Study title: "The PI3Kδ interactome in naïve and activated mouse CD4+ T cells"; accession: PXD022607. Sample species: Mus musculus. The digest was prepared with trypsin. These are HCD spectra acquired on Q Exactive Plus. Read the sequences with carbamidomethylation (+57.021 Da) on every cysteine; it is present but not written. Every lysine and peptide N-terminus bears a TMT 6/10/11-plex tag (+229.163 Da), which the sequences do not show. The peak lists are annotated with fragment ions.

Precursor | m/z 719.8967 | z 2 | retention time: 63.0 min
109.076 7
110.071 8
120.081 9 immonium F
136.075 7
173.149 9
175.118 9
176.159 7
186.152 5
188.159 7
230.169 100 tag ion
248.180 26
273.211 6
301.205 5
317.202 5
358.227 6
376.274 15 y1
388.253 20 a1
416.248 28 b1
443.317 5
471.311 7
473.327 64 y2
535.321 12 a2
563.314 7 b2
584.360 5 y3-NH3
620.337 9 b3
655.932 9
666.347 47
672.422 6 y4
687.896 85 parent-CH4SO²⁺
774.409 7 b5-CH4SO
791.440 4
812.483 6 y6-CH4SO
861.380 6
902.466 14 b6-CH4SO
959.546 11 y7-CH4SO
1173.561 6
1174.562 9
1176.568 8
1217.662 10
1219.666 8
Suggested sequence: WFGM[Oxidation]AQPK, probability 99%
Formula: C62[13C]8H105N13[15N]2O15S; Share of listed intensity explained: 64%; Bonds covered: 6 of 7; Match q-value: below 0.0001; Source protein: SURP and G-patch domain-containing protein 1 (Sugp1, Q8CH02); Location: 17-24; Protein's organism: Mus musculus; Order not shown by the fragments: A5-Q6